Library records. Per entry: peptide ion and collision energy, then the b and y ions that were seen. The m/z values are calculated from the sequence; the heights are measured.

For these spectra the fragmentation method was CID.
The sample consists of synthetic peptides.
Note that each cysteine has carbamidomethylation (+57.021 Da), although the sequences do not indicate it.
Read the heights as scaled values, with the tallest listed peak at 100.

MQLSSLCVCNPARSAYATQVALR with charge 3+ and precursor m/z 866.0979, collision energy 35
260.11, 6 b2 / 288.20, 2 y2 / 359.24, 2 y3 / 373.19, 6 b3 / 379.73, 1 y7^2 / 458.31, 4 y4
460.22, 2 b4 / 461.26, 2 y8^2 / 547.25, 2 b5 / 586.37, 7 y5 / 618.35, 2 y11^2 / 653.86, 2 y12^2
660.34, 6 b6 / 687.41, 14 y6 / 702.39, 19 y13^2 / 758.45, 18 y7 / 759.35, 22 b13^2 / 802.87, 10 b14^2
820.37, 11 b7 / 838.39, 40 b15^2 / 839.43, 31 y15^2 / 888.96, 13 y16^2 / 919.44, 9 b8 / 921.52, 36 y8
955.44, 10 b17^2 / 968.98, 51 y17^2 / 992.55, 5 y9 / 1005.96, 3 b18^2 / 1025.52, 23 y18^2 / 1069.04, 19 y19^2
1069.99, 26 b19^2 / 1079.58, 7 y10 / 1112.55, 84 y20^2 / 1119.53, 5 b20^2 / 1155.05, 4 b21^2 / 1169.09, 100 y21^2
1193.51, 3 b10 / 1211.59, 8 b22^2 / 1233.12, 5 y22^2

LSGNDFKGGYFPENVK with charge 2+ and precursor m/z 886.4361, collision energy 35
360.22, 8 y3 / 372.19, 2 b4 / 487.21, 11 b5 / 489.27, 3 y4 / 569.80, 9 y10^2 / 586.32, 68 y5
634.28, 8 b6 / 643.33, 7 y11^2 / 700.85, 3 y12^2 / 733.39, 29 y6 / 757.87, 5 y13^2 / 762.38, 14 b7
763.85, 8 b14^2 / 786.38, 30 y14^2 / 813.38, 11 b15^2 / 819.40, 8 b8 / 829.89, 24 y15^2 / 876.42, 3 b9
896.45, 5 y7 / 953.47, 17 y8 / 1010.49, 100 y9 / 1039.48, 19 b10 / 1138.59, 33 y10 / 1186.55, 65 b11
1283.61, 2 b12 / 1285.66, 33 y11 / 1400.68, 4 y12 / 1412.65, 9 b13 / 1526.69, 7 b14 / 1625.76, 6 b15

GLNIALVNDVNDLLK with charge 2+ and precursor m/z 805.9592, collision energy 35
260.20, 10 y2 / 285.16, 5 b3 / 373.28, 7 y3 / 398.24, 10 b4 / 465.75, 1 y8^2 / 469.28, 17 b5
488.31, 11 y4 / 582.36, 32 b6 / 602.35, 28 y5 / 663.89, 42 y12^2 / 681.43, 42 b7 / 701.42, 12 y6
720.91, 7 y13^2 / 777.45, 5 y14^2 / 795.47, 7 b8 / 816.45, 22 y7 / 910.50, 4 b9 / 930.49, 100 y8
1009.57, 13 b10 / 1029.56, 79 y9 / 1123.61, 8 b11 / 1142.64, 50 y10 / 1213.68, 39 y11 / 1238.64, 10 b12
1326.76, 3 y12 / 1351.72, 21 b13 / 1464.81, 21 b14

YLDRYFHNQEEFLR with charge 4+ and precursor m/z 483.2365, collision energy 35
175.12, 3 y1 / 218.14, 3 y3^2 / 277.15, 5 b2 / 288.20, 12 y2 / 332.50, 1 b7^3 / 370.51, 2 b8^3
392.18, 1 b3 / 413.20, 7 b9^3 / 435.27, 44 y3 / 456.21, 24 b10^3 / 461.55, 3 y10^3 / 468.23, 2 y7^2
498.24, 3 b7^2 / 499.22, 27 b11^3 / 513.59, 3 y11^3 / 536.76, 2 y8^2 / 548.28, 1 b4 / 551.93, 100 y12^3
555.26, 6 b8^2 / 564.31, 22 y4 / 589.63, 59 y13^3 / 610.30, 6 y9^2 / 619.29, 9 b9^2 / 683.81, 39 b10^2
693.36, 4 y5 / 748.33, 29 b11^2 / 821.42, 2 y6

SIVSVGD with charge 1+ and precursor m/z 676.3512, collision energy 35
201.12, 6 b2 / 290.13, 6 y3 / 300.19, 16 b3 / 377.17, 55 y4 / 387.22, 29 b4 / 476.24, 55 y5
486.29, 100 b5 / 543.31, 55 b6

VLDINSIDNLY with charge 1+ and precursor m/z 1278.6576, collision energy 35
555.31, 3 b5 / 642.35, 5 b6 / 724.35, 2 y6 / 755.43, 8 b7 / 838.39, 4 y7 / 870.46, 8 b8
951.48, 2 y8 / 984.50, 14 b9 / 1097.58, 100 b10

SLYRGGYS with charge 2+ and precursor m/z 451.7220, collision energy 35
201.12, 28 b2 / 269.11, 4 y2 / 270.13, 1 y5^2 / 289.16, 1 b5^2 / 351.66, 3 y6^2 / 364.19, 3 b3
383.16, 5 y4 / 399.20, 11 b7^2 / 408.21, 5 y7^2 / 520.29, 8 b4 / 539.26, 8 y5 / 577.31, 3 b5
634.33, 9 b6 / 702.32, 100 y6 / 797.39, 30 b7

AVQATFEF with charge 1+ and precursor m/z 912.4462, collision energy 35
295.13, 3 y2 / 299.17, 2 b3 / 370.21, 4 b4 / 442.20, 2 y3 / 471.26, 12 b5 / 543.24, 8 y4
614.28, 2 y5 / 618.32, 61 b6 / 742.34, 3 y6 / 747.37, 100 b7 / 841.41, 13 y7

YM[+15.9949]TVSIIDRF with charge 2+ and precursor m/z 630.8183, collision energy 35
311.11, 24 b2 / 322.19, 19 y2 / 375.71, 1 y6^2 / 412.15, 11 b3 / 437.21, 15 y3 / 475.77, 2 y8^2
511.22, 13 b4 / 548.28, 100 b9^2 / 550.30, 31 y4 / 598.25, 15 b5 / 663.38, 13 y5 / 711.34, 3 b6
750.41, 57 y6 / 824.42, 2 b7 / 849.48, 15 y7 / 939.45, 8 b8 / 950.53, 60 y8 / 1095.55, 10 b9

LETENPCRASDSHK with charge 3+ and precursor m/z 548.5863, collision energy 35
243.13, 10 b2 / 344.18, 1 b3 / 371.20, 3 y3 / 500.73, 1 b8^2 / 529.25, 9 y9^2 / 536.25, 21 b9^2
586.27, 8 y10^2 / 587.27, 3 b5 / 637.28, 2 b11^2 / 650.79, 8 y11^2 / 684.32, 2 b6 / 701.31, 100 y12^2
749.32, 3 b13^2 / 765.83, 9 y13^2

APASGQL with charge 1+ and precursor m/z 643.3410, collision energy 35
240.13, 13 b3 / 260.16, 6 y2 / 317.18, 3 y3 / 327.17, 19 b4 / 384.19, 22 b5 / 404.21, 21 y4
475.25, 6 y5 / 512.25, 100 b6 / 572.30, 30 y6